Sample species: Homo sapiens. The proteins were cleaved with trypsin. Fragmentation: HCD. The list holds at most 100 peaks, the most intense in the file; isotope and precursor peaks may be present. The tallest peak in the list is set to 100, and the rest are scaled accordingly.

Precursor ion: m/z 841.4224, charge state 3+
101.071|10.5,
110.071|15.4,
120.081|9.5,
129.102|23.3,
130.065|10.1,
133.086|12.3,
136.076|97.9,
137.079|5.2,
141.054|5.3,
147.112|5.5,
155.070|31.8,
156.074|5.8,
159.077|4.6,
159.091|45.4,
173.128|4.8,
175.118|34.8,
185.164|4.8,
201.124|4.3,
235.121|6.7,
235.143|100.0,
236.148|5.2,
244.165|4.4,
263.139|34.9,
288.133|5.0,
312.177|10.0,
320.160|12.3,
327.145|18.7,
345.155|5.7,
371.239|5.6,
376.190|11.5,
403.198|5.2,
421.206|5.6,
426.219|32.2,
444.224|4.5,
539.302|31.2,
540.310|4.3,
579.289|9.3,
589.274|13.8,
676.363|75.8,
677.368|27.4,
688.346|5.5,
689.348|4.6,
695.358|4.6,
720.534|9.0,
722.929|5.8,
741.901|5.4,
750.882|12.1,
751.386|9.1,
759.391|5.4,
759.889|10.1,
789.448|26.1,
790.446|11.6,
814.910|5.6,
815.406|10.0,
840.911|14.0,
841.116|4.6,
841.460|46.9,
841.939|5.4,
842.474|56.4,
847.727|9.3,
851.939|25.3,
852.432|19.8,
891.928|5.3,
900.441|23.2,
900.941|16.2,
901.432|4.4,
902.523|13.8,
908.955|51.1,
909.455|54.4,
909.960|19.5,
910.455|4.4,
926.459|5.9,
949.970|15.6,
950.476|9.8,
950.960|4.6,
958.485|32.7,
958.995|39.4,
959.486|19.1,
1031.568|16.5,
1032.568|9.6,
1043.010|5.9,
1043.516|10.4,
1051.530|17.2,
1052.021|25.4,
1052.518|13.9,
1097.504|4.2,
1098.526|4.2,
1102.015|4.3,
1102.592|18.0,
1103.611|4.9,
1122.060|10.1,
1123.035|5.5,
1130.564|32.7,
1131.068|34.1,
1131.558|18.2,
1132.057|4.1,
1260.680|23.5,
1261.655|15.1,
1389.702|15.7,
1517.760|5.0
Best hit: YVGTWVNGQQEGTAELIHLNHR [99%]
Formula: C111H168N34O34
Calculated monoisotopic mass: 2521.2462 Da
Matched intensity: 71%
Bond coverage: 18 of 21
Neutral mass: 2521.245 Da
Residues the ladder does not order: Y1-V2, G8-Q9, G12-T13
Fragment annotation: 235.143 (a2), 136.076 (immonium Y), 676.363 (y5), 909.455 (y16^2 13C), 908.955 (y16^2), 159.091 (immonium W), 958.995 (y17^2 13C), 263.139 (b2), 175.118 (y1), 1131.068 (y20^2 13C), 958.485 (y17^2), 1130.564 (y20^2), 426.219 (y3), 539.302 (y4), 677.368 (y5 13C), 789.448 (y6), 851.939 (y15^2), 1260.680 (y11), 900.441 (y16-NH3^2), 909.960 (y16^2 13C2), 327.145 (int(GTW-H2O)), 1102.592 (y9), 1051.530 (y18^2), 1031.568 (y8), 900.941 (y16-NH3^2 13C), 1389.702 (y12), 949.970 (y17-NH3^2), 110.071 (immonium H), 589.274 (b5-H2O), 902.523 (y7), 320.160 (b3), 750.882 (y13-NH3^2), 790.446 (y6 13C), 101.071 (immonium Q), 1043.516 (y18-NH3^2 13C), 1122.060 (y20-NH3^2), 312.177 (y2), 815.406 (y14-NH3^2 13C), 950.476 (y17-NH3^2 13C), 1032.568 (y8 13C), 751.386 (y13-NH3^2 13C), 1043.010 (y18-NH3^2), 345.155 (int(GTW)), 814.910 (y14-NH3^2), 421.206 (b4), 688.346 (b6-H2O), 759.391 (y13^2), 137.079 (immonium Y 13C), 236.148 (a2 13C), 403.198 (b4-H2O), 1517.760 (y13), 288.133 (int(TW)), 159.077 (int(GT)), 695.358 (y12^2), 689.348 (b6-H2O 13C), 444.224 (int(VGTW)), 910.455 (y16^2 13C3), 540.310 (y4 13C)